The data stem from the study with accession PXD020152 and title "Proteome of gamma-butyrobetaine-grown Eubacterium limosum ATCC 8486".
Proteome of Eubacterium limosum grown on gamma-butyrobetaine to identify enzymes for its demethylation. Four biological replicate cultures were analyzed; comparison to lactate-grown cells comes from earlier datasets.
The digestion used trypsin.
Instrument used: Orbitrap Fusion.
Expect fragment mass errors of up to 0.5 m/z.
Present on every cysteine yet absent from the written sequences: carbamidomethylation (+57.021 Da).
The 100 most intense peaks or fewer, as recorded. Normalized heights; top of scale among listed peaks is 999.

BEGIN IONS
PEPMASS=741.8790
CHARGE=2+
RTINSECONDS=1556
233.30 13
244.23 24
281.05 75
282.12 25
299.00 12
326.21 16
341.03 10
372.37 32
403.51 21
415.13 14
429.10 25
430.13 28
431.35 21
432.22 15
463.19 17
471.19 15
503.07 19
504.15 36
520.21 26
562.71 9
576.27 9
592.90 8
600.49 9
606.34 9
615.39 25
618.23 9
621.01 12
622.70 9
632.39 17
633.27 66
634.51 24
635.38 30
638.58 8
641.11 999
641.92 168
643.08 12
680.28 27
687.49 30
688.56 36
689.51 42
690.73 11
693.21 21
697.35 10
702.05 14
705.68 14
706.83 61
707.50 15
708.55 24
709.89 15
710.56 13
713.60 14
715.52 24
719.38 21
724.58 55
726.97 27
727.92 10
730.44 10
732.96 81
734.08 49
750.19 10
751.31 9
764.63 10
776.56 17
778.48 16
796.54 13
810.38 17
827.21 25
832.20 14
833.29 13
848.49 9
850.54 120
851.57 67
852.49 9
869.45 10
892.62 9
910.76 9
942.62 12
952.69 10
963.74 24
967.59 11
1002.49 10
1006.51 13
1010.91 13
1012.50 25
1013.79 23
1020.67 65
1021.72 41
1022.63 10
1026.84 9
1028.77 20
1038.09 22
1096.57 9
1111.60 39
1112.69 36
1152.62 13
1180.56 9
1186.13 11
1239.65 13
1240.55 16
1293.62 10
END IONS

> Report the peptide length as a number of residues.
Residues: 13.

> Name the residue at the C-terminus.
Lysine [K].

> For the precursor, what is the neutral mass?
Using (m/z − 1.00728) × 2, the mass is 1481.743 Da.

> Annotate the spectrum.
ion	m/z
y2 +PK	244.23
y3 +K	372.37
y6 +SEV	687.49
y7 +Y	850.54
y8 +I	963.74
y9 +G	1020.67
y11^2+ +PY	641.11
b5	520.21
b6 +I	633.27
b9 +YSE	1012.50
b10 +V	1111.60
b6-18	615.39
precursor-18^2+	732.96
y7 isotope	851.57
y9 isotope	1021.72

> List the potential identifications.
SDPYGIYSEVKPK
Match confidence: 0.99

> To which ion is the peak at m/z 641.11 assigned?
The ion y11^2+ accounts for m/z 641.11: the last 11 residues (PYGIYSEVKPK), charge 2+.

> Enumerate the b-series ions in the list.
b5, b6, b9 and b10.

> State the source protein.
1,4-alpha-glucan branching enzyme GlgB (glgB, A0AAC9W246), residues 97 to 109; number of other genes with the same peptide: 1.

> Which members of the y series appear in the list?
y2, y3, y6, y7, y8, y9 and y11.